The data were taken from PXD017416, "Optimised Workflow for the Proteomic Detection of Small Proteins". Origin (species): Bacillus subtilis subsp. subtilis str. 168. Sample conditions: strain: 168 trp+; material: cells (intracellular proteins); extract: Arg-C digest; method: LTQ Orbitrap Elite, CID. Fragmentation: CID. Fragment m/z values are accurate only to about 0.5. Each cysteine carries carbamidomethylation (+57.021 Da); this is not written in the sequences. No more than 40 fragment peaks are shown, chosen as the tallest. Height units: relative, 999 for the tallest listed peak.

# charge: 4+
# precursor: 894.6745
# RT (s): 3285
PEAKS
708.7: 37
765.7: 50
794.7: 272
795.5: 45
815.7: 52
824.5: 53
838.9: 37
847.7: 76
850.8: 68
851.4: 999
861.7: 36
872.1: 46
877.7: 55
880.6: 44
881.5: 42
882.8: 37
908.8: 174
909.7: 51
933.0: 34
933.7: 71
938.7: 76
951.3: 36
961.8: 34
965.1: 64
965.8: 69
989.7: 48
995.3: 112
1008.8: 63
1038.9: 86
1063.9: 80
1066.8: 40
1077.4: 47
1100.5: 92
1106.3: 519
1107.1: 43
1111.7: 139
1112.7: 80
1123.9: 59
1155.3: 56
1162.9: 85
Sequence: IFSDMMQGKEYDDSIDLGDIEALQGVSKFPAR - fairly confident
Chemical formula: C156H243N39O53S2 | Calculated mass: 3574.6960 Da | Precursor error: -7.6 ppm | Intensity explained: 54% | From protein: Zinc-dependent sulfurtransferase SufU (sufU, O32163) | Protein's organism: Bacillus subtilis
What each peak is:
851.4 y16++
1106.3 y30+++
794.7 y15++
908.8 y17++ or y25+++
995.3 b17++
1038.9 y28+++
965.1 y18++